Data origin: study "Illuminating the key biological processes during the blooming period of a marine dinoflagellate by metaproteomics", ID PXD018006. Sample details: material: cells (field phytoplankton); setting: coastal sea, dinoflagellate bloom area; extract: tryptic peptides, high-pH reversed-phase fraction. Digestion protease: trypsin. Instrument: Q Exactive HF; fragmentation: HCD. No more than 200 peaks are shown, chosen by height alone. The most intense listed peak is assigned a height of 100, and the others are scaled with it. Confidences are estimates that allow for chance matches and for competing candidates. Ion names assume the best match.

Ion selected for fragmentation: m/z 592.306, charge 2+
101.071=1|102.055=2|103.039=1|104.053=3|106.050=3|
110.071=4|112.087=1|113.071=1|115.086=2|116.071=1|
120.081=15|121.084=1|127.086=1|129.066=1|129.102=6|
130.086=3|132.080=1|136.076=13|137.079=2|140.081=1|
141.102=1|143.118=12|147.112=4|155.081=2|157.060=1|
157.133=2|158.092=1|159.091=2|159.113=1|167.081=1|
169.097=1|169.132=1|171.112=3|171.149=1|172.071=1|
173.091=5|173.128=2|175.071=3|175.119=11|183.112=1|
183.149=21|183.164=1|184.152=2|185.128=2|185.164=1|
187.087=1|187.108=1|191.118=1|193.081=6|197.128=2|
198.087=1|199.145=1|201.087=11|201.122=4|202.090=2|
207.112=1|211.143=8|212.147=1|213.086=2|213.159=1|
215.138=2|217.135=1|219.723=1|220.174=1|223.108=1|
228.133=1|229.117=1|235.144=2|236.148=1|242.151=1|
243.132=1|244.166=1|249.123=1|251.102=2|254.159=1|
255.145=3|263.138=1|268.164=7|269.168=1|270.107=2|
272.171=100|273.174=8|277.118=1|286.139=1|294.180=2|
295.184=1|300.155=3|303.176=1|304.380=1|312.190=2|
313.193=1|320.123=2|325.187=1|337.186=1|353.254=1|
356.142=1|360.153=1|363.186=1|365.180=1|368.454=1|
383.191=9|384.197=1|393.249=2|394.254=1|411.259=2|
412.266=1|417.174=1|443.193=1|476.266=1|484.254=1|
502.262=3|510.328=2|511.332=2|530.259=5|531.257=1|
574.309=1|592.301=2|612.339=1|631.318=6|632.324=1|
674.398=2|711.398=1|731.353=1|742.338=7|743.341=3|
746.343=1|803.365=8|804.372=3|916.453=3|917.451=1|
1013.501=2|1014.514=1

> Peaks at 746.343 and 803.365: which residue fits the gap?
The gap is 57.022, which matches glycine (G), residue mass 57.021.

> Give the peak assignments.
175.119 [y(1) +R], 272.171 [y(2) +P], 484.254 [y(4) +PD], 631.318 [y(5) +F], 746.343 [y(6) +D], 803.365 [y(7) +G], 916.453 [y(8) +L], 1013.501 [y(9) +P], 171.112 [b(2) +GL], 268.164 [b(3) +P], 158.092 [y(1)-17], 254.159 [y(2)-18], 255.145 [y(2)-17], 143.118 [a(2)], 183.149 [internal LP-28], 211.143 [internal LP], 213.086 [internal PD], 286.139 [internal LGD], 320.123 [internal GDF], 360.153 [internal DFP], 383.191 [internal PLGD], 417.174 [internal GDFP], 530.259 [internal PLGDF], 112.087 [imm(R-17)], 120.081 [imm(F)], 121.084 [imm(F) M+1], 184.152 [internal LP-28 M+1], 212.147 [internal LP M+1], 269.168 [b(3) M+1], 273.174 [y(2) M+1], 384.197 [internal PLGD M+1], 531.257 [internal PLGDF M+1], 632.324 [y(5) M+1], 804.372 [y(7) M+1], 917.451 [y(8) M+1]

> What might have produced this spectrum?
GLPLGDFPDPR
Confidence in the match: 99%
Competing matches: none

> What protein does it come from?
Calmodulin (PCOR1329_LOCUS58087, A0ABN9VKB1, Prorocentrum cordatum), residues 400 to 410; the same sequence is also encoded elsewhere (other genes: 1).

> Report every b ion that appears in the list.
b2 and b3.

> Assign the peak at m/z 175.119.
At m/z 175.119: y(1), corresponding to the last residue (R), charge 1+.